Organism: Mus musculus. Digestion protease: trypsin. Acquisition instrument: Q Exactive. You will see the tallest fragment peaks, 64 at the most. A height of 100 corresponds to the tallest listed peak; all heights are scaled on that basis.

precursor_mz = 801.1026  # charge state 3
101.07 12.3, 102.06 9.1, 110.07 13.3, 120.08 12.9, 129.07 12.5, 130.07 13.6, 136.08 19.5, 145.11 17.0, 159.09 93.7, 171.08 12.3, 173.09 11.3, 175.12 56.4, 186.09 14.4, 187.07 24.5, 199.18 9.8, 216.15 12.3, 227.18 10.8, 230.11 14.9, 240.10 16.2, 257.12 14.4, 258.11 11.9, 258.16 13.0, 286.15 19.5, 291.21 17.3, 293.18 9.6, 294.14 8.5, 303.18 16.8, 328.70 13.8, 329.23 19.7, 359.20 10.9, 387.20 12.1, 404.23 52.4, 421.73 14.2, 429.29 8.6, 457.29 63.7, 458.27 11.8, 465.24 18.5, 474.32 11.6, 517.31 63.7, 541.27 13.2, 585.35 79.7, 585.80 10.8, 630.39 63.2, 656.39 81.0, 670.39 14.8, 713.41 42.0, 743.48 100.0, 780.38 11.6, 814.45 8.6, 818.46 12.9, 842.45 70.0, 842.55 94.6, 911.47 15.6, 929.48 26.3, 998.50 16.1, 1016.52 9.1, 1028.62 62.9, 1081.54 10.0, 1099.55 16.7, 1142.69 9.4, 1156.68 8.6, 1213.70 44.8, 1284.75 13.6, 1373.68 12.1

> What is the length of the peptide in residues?
Peptide length = 21 residues.

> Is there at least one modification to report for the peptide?
Yes. To report: an iTRAQ 4-plex tag on the N-terminus.

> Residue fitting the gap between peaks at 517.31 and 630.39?
Delta = 113.08; match: leucine or isoleucine (L/I) (residue mass 113.08).

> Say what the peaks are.
imm. Q	101.07
imm. E	102.06
AG internal	129.07
whole tag	145.11
imm. W	159.09
TA internal	173.09
y1	175.12
GQ internal	186.09
GE internal	187.07
LL-CO internal	199.18
b1	216.15
LL internal	227.18
TQ internal	230.11
AGE-H2O internal	240.10
QQ internal	257.12
AGE internal	258.11
y2-NH3	286.15
y2	303.18
b2	329.23
y3-NH3	387.20
y3	404.23
a3	429.29
b3	457.29
y4	517.31
b4	585.35
y5	630.39
b5	656.39
b6	713.41
y6	743.48
a7	814.45
b7	842.45
y7	842.55
b8-H2O	911.47
b8	929.48
b9-H2O	998.50
b9	1016.52
y8	1028.62
b10-H2O	1099.55
y9	1156.68
y10	1213.70
y11	1284.75
b13	1373.68

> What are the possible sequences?
(itraq4)-ALQQAGESSTAGQWVLLLTQR
How sure: 0.99

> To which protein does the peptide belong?
Annexin A9 (Anxa9, Q9JHQ0), residues 205 to 225.

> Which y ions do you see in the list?
y1, y2, y3, y4, y5, y6, y7, y8, y9, y10 and y11.